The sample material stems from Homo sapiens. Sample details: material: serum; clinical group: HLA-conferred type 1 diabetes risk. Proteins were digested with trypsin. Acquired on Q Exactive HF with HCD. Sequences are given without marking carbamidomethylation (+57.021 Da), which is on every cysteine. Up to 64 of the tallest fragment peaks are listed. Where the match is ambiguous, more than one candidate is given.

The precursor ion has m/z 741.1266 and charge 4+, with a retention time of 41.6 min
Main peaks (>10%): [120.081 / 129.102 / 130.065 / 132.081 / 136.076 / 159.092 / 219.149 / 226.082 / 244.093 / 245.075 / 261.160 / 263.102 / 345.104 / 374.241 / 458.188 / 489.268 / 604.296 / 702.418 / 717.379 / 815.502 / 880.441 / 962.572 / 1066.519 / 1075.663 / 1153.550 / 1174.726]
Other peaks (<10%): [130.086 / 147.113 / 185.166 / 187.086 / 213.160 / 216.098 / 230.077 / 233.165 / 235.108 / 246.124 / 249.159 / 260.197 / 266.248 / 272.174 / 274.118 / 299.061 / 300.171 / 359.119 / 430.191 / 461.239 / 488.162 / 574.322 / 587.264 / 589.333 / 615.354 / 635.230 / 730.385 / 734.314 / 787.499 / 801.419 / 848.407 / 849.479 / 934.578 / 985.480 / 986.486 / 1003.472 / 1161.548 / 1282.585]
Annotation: y1 (147.11), y2 (260.20), y3 (374.24), y4 (489.27), y5 (604.30), y6 (717.38), y7 (880.44), y8 (1066.52), y9 (1153.55), y10 (1282.59), b5 (589.33), b6 (702.42), b7 (815.50), b8 (962.57), b9 (1075.66), b10 (1174.73), y1-H2O (129.10), y1-NH3 (130.09), y5-NH3 (587.26), a8 (934.58), internal LV-CO (185.17), internal LV (213.16), internal EN-CO (216.10), internal EN-H2O (226.08), internal DN (230.08), internal LF-CO (233.17), internal FD-CO (235.11), internal EN (244.09), internal DE (245.08), internal SW-CO (246.12), internal LF (261.16), internal FD (263.10), internal SW (274.12), internal DDN (345.10), internal DEN (359.12), internal LDDN (458.19), internal LEFA (461.24), internal DENE (488.16), Imm-F (120.08), Imm-Y (136.08), Imm-W (159.09)
Candidate peptides:
- KLEFALLFLVFDENESWYLDDNIK (high, 99%)
Mods: none
Chemical formula: C141H205N29O41
Theoretical neutral mass: 2960.4848 Da
Backbone bonds with an ion: 16 of 23
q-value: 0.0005
Organism: Homo sapiens
Order taken from the database: K1-A5, F11-N14